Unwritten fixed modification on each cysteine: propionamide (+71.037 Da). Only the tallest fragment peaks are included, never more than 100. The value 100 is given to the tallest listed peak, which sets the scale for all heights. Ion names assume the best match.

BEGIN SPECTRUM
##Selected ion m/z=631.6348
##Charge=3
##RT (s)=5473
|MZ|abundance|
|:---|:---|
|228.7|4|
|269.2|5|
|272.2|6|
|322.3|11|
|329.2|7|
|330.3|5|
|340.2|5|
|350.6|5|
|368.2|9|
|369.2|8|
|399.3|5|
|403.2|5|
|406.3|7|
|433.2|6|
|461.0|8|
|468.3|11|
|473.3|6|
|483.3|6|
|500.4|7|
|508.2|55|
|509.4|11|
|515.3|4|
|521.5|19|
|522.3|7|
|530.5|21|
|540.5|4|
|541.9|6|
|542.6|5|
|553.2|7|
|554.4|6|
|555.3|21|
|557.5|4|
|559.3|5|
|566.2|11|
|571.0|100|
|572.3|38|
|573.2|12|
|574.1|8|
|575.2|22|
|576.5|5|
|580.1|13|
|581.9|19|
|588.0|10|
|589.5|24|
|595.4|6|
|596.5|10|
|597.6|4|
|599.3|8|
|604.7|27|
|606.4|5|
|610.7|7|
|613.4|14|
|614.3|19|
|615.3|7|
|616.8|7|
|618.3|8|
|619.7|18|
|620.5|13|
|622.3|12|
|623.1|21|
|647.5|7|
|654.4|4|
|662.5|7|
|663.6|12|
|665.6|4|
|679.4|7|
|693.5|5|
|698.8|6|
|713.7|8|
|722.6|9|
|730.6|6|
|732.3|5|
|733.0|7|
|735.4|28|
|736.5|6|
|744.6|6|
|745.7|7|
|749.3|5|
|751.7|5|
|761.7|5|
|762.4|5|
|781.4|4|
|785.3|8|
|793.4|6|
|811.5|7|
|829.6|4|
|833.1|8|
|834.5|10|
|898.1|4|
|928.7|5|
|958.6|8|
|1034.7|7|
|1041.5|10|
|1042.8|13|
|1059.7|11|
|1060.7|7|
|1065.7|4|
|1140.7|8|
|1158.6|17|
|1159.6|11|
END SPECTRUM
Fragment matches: {"y2": 322.3, "y4": 508.2, "y6": 735.4, "y7": 834.5, "y8^2": 468.3, "y9^2": 541.9, "b3": 368.2, "b4": 483.3, "b7": 811.5, "b9": 1059.7, "b9^2": 530.5, "b10": 1158.6, "b10^2": 580.1, "y5-H2O": 618.3, "y10-H2O^2": 589.5, "b5-H2O": 566.2, "b7-H2O": 793.4, "b9-H2O": 1041.5, "b9-H2O^2": 521.5, "b10-H2O": 1140.7, "b10-H2O^2": 571.0, "a3": 340.2, "y6+i": 736.5, "b9+i": 1060.7, "b10+i": 1159.6}
Peptide call: FGYDTNLFTVVQGEM(ox)R
Confidence: 99%
Elemental formula: C84H125N21O27S
Backbone bonds with an ion: 8 of 15
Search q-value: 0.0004
Protein: Centrosomal protein of 170 kDa (CEP170, Q5SW79)
Residues: 89-104
Organism: Homo sapiens

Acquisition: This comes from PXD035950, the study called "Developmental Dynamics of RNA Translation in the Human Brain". The origin of the sample is Homo sapiens. The peptides come from proteins digested with trypsin. Mass spectrometer LTQ Orbitrap Velos, fragmentation CID. Fragment tolerance: 0.5 m/z.